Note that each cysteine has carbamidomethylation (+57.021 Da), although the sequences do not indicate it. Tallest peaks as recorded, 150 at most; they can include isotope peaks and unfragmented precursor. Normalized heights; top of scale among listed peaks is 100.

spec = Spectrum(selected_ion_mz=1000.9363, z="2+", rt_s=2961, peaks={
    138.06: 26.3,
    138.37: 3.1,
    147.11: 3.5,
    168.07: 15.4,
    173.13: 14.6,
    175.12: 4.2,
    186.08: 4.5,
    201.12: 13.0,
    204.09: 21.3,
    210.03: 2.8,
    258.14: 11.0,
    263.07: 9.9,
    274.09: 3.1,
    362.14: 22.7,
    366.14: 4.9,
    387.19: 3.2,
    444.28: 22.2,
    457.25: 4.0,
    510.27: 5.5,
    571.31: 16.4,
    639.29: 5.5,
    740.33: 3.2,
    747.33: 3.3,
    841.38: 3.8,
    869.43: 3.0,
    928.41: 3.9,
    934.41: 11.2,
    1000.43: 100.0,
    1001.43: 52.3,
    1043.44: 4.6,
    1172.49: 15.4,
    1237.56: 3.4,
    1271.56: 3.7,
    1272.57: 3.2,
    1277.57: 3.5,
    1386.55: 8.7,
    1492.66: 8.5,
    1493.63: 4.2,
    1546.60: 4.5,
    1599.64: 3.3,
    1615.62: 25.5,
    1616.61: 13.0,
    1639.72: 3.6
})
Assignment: M(ox)DVFSQNM(ox)FCAGHPSLK, 90%
Calculated monoisotopic mass: 1999.8590 Da
Share of listed intensity explained: 16%
Cleavages seen: 7 of 16
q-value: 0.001
Stretches of unproven order: M1-D2, S5-Q6, N7-F9, C10-H13, P14-L16
Peak identities:
- y1, 147.11
- y4, 444.28
- y8, 869.43
- y11, 1277.57
- y11^2+, 639.29
- y13, 1492.66
- y14, 1639.72
- b2, 263.07
- b3, 362.14

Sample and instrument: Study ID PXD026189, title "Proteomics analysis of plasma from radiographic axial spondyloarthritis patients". Species sampled: Homo sapiens. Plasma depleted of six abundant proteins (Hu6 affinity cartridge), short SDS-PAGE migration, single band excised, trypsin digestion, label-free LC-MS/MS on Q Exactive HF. Experimental condition: material: depleted plasma; time: baseline; treatment: none (pre-treatment); clinical group: axial spondyloarthritis, responder. Proteolytic enzyme: trypsin. The mass spectrometer used for acquisition was Q Exactive HF.